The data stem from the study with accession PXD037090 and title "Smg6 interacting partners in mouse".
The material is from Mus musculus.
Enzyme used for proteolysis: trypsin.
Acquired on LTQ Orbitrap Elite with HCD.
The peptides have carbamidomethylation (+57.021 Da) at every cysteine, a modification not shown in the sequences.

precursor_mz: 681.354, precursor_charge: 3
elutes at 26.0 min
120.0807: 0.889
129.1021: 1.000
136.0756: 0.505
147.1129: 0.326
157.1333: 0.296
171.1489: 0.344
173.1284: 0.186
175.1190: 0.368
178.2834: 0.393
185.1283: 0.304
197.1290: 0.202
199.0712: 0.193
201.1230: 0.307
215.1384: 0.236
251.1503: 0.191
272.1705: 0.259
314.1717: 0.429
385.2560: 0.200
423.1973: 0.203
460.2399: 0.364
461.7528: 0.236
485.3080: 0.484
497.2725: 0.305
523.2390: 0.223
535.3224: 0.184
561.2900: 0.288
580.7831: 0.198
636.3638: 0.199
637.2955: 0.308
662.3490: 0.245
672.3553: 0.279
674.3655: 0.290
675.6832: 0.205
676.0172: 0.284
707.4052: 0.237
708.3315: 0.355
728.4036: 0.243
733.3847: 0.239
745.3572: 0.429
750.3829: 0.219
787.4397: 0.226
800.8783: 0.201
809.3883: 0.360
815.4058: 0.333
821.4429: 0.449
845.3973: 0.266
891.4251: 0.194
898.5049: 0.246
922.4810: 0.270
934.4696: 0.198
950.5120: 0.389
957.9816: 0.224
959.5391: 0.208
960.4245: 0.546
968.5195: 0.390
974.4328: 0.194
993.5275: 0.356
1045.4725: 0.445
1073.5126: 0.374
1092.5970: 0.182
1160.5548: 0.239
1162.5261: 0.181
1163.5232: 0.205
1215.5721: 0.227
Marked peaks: 175.1190: y1 +R | 637.2955: y5 | 708.3315: y6 +A | 845.3973: y7 +H | 423.1973: y7^2 | 974.4328: y8 +E | 1045.4725: y9 +A | 523.2390: y9^2 | 1215.5721: y11 +AV | 815.4058: y15^2 | 728.4036: b7 | 898.5049: b9 +VA | 934.4696: b18^2 | 675.6832: precursor-17^3 | 120.0807: Imm-F | 676.0172: precursor-17^3+i
Sequence: KANVMALVAVAEHAGEFER 99%
Formula: C89H144N26O27S | Monoisotopic mass: 2041.0415 Da | Matched intensity: 26% | Bonds covered: 10 of 18 | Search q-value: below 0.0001 | From protein: Putative deoxyribonuclease TATDN3 (Tatdn3, Q3U1C6) | Protein positions: 30-48 | Organism: Mus musculus | Neutral mass: 2041.040 Da